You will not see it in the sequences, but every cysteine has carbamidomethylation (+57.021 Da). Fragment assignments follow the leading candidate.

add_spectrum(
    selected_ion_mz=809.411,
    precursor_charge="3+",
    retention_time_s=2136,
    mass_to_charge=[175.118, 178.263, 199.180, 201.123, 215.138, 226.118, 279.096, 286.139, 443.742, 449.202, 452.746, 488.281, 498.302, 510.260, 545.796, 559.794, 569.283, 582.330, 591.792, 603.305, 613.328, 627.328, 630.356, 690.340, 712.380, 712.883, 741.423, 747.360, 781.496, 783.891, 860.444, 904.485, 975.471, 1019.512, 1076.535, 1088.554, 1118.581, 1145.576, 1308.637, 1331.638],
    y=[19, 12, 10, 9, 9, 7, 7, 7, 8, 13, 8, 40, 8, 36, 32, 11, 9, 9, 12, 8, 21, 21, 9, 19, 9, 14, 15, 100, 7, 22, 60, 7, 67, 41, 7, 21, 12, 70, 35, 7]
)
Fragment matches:
747.360: y7
1145.576: y11
975.471: y9
860.444: y8
1019.512: b8
488.281: y4
510.260: b8++
1308.637: y12
783.891: b13++
1088.554: y10
613.328: b5
175.118: y1
690.340: y6
741.423: b6
449.202: int YGLD
1118.581: b9
559.794: b9++
199.180: a2
452.746: b7++
443.742: b7-H2O++
603.305: y5
498.302: b4
286.139: int GLD
279.096: int YD
904.485: b7
Proposed sequence: LLRDDKYDVYGLDIGSDAIER - firm, 99%
Mods: none; Molecular formula: C106H168N28O37; Monoisotopic mass: 2425.2125 Da; Explained intensity: 80%; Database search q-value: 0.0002; Measured neutral mass: 2425.211 Da; Residues the ladder does not order: L1-D4, A18-E20

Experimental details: Protein cleavage by trypsin. Peptides were fragmented with HCD and the spectra were recorded on Orbitrap Fusion Lumos.